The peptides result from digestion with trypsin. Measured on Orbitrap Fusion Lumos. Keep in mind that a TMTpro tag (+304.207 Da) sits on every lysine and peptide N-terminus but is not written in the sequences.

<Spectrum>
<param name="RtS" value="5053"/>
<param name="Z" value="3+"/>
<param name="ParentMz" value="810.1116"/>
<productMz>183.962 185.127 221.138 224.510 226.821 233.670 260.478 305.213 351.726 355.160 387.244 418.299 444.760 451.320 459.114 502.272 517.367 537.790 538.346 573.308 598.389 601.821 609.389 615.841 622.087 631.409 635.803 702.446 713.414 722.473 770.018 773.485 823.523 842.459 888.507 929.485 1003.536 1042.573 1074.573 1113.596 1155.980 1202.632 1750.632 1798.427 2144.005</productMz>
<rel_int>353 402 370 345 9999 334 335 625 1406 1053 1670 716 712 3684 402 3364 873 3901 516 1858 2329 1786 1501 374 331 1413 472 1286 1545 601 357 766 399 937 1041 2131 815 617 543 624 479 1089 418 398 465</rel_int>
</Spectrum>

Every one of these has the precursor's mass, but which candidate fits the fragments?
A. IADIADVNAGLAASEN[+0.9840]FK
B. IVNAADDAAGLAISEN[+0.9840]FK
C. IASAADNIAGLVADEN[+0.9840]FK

IVNAADDAAGLAISEN[+0.9840]FK, option B.

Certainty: 99%
Interpreted peaks:
tag ion	305.213
b1	418.299
y1	451.320
b2	517.367
y2	598.389
b3	631.409
b4	702.446
y3	713.414
b5	773.485
y4	842.459
b6	888.507
y5	929.485
b7	1003.536
y6	1042.573
b8	1074.573
b10	1202.632